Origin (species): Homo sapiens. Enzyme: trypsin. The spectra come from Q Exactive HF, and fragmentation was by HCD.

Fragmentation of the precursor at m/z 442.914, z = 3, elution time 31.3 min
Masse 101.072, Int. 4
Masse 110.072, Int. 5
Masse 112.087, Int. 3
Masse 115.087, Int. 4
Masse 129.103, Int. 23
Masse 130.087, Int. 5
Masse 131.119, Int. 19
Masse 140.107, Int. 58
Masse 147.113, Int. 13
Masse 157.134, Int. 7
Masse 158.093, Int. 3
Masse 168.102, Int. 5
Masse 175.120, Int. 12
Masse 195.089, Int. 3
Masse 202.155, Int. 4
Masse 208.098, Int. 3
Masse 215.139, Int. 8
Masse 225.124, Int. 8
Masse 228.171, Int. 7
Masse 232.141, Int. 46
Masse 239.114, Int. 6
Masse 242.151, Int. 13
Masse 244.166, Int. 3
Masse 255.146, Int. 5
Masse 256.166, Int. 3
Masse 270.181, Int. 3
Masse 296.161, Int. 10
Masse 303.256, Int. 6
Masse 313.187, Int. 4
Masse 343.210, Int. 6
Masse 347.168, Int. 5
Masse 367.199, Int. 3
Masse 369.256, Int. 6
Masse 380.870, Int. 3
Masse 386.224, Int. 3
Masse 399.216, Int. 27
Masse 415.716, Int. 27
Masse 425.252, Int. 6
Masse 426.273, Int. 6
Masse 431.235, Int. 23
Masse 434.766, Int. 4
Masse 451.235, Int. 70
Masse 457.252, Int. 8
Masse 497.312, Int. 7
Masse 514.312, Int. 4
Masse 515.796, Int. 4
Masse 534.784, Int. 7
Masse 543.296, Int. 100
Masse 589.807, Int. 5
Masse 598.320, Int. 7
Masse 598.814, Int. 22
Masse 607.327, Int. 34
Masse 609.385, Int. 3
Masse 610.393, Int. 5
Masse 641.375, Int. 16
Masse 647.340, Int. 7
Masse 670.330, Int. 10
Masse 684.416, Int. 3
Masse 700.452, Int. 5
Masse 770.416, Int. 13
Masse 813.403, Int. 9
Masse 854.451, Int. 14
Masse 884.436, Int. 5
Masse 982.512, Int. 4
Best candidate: IQK(+56.03)AGGNVRDGR
Reliability: strong
Mods: propionylation on K3; Elemental formula: C54H95N21O18; Share of listed intensity explained: 52%; Cleavages seen: 7 of 11; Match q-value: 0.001; From protein: Integrin-linked kinase-associated serine/threonine phosphatase 2C (ILKAP, Q9H0C8); Taxon: Homo sapiens; Precursor neutral mass: 1325.720 Da
What each peak is: imm(Q) = 101.072, imm(R-NH3) = 112.087, y(1)-NH3 = 158.093, y(1) = 175.120, b(2)-NH3 = 225.124, internal K(+56.03)A-CO = 228.171, y(2) = 232.141, b(2) = 242.151, internal K(+56.03)A = 256.166, internal QK(+56.03) = 313.187, y(3) = 347.168, y(8)++ = 415.716, b(3) = 426.273, y(9)++ = 451.235, b(4) = 497.312, y(10)-NH3++ = 534.784, y(10)++ = 543.296, y(11)-H2O++ = 598.320, y(11)-NH3++ = 598.814, y(11)++ = 607.327, y(8)-NH3 = 813.403, y(9)-NH3 = 884.436